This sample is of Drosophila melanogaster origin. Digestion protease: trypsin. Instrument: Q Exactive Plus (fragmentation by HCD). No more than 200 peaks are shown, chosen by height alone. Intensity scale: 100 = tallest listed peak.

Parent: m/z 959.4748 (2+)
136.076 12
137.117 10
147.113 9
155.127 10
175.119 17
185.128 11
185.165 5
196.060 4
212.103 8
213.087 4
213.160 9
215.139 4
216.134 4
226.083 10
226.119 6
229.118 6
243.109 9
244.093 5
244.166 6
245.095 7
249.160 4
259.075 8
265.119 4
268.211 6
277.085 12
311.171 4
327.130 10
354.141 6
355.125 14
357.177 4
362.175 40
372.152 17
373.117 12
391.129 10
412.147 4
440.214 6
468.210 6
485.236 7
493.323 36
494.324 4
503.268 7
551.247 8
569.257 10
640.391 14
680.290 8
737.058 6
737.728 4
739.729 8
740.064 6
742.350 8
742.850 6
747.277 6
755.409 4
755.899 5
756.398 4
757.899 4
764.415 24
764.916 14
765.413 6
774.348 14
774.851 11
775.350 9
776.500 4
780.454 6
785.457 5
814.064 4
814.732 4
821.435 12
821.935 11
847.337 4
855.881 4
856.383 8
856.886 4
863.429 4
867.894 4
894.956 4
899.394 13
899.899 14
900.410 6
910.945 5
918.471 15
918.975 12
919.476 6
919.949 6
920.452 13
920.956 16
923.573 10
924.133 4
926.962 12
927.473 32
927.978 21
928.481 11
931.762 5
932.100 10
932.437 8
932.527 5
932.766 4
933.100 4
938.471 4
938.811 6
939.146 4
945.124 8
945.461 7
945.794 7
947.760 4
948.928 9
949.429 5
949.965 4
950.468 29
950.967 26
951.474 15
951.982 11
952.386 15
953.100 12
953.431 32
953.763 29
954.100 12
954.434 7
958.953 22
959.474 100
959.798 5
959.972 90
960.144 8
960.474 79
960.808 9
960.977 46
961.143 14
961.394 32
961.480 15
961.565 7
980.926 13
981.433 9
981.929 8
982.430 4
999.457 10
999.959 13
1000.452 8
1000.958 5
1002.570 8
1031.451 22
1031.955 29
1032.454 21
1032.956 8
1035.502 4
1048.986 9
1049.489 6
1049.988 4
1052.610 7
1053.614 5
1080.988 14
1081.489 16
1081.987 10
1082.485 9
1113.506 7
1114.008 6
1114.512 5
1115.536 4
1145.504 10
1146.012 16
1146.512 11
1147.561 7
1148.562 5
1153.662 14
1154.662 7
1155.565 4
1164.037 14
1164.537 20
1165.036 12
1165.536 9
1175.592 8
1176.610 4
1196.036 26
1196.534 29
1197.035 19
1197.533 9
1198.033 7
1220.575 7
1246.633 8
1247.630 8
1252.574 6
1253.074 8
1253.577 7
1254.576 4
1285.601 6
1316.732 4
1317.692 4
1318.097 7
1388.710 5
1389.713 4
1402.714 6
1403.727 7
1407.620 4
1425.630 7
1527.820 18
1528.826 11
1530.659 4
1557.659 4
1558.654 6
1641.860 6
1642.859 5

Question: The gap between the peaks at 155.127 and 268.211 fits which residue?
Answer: The spacing of 113.084 matches leucine or isoleucine (L/I), whose residue mass is 113.084.

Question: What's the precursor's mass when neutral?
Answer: First m/z − 1.00728, then × 2: 1916.935 Da.

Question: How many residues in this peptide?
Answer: Its length is 15 residues.

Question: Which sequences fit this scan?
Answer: EM[Oxidation]NPNYTEFK[Label:13C(6)15N(2)]FPQIK[Label:13C(6)15N(2)]
ID confidence: 0.99

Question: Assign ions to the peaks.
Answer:
y1	155.127
y2	268.211
y4	493.323
y5	640.391
y6	776.500
y7	923.573
y8	1052.610
y9	1153.662
y10	1316.732
y12	1527.820
y12 2+	764.415
y13	1641.860
y13 2+	821.435
y14 2+	894.956
b2	277.085
b3	391.129
b11	1425.630
y1-H2O	137.117
y12-H2O 2+	755.409
y12-NH3 2+	755.899
b2-CH4SO	213.087
b2-H2O	259.075
b3-CH4SO	327.130
b3-H2O	373.117
b6-H2O	747.277
b11-H2O	1407.620
precursor-CH4SO 2+	927.473
precursor-H2O 2+	950.468
precursor 2+	959.474
immonium Y	136.076
y4 isotope	494.324
y12-NH3 2+ isotope	756.398
y12 2+ isotope	764.916
y12 2+ 2nd isotope	765.413
y13 2+ isotope	821.935
precursor-CH4SO 2+ isotope	927.978
precursor-CH4SO 2+ 2nd isotope	928.481
precursor-H2O 2+ isotope	950.967
precursor-H2O 2+ 2nd isotope	951.474
precursor-H2O 2+ 3rd isotope	951.982
precursor 2+ isotope	959.972
precursor 2+ 2nd isotope	960.474
precursor 2+ 3rd isotope	960.977
y8 isotope	1053.614
y9 isotope	1154.662
y12 isotope	1528.826
y13 isotope	1642.859

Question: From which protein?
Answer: Protein kinase shaggy (sgg, P18431), residues 281 to 295 (not unique: other genes encoding it, 2).

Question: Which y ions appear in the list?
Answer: y1, y2, y4, y5, y6, y7, y8, y9, y10, y12, y13 and y14.

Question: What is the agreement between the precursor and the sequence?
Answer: The calculated m/z equals 959.4729; accordingly, the error equals +1.9 ppm.